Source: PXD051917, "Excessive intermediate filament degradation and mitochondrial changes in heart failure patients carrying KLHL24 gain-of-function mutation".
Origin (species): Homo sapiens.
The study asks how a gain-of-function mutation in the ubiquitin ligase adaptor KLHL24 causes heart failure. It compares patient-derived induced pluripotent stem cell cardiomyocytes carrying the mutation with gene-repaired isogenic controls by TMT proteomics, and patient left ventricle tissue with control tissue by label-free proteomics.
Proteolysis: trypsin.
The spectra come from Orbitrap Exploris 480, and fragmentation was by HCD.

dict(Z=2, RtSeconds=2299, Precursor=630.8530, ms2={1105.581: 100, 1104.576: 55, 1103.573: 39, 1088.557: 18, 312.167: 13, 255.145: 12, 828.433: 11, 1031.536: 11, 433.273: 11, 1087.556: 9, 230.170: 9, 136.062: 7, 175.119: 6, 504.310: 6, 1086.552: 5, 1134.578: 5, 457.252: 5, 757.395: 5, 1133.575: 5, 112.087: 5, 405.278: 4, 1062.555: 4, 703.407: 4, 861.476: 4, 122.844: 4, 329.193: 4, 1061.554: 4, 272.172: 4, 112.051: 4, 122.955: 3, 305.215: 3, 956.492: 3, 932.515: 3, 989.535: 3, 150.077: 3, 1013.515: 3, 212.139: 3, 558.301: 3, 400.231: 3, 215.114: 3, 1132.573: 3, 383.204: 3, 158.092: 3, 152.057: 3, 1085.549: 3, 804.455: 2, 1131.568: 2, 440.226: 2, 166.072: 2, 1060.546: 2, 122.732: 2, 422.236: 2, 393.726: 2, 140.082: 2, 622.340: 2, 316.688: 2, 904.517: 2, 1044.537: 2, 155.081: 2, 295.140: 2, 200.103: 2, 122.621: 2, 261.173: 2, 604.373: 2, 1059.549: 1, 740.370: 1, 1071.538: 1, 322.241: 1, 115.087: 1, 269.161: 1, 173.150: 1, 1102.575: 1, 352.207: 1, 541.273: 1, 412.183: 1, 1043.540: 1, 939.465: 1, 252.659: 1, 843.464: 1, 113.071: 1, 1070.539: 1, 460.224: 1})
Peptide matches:
- (tmtpro)-QAQATGAGPR 0.99
Elemental formula: C46[13C]7H90N16[15N]2O17
Share of listed intensity explained: 27%
Bond coverage: 8 of 9
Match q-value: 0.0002
Taxon: Homo sapiens
Observed mass: 1259.691 Da
Order not fixed by the main ion series: Q3-A4
What each peak is:
* 112.09 = imm R-NH3
* 158.09 = y1-NH3
* 175.12 = y1
* 255.15 = y2-NH3
* 272.17 = y2
* 305.22 = tag ion
* 312.17 = y3-NH3
* 329.19 = y3
* 383.20 = y4-NH3
* 400.23 = y4
* 405.28 = a1
* 433.27 = b1
* 440.23 = y5-NH3
* 457.25 = y5
* 504.31 = b2
* 541.27 = y6-NH3
* 558.30 = y6
* 604.37 = a3
* 622.34 = precursor-NH3^2+
* 703.41 = b4
* 740.37 = y8-NH3
* 757.40 = y8
* 804.46 = b5
* 828.43 = y9
* 843.46 = b6-H2O
* 861.48 = b6
* 904.52 = a7
* 932.52 = b7
* 989.54 = b8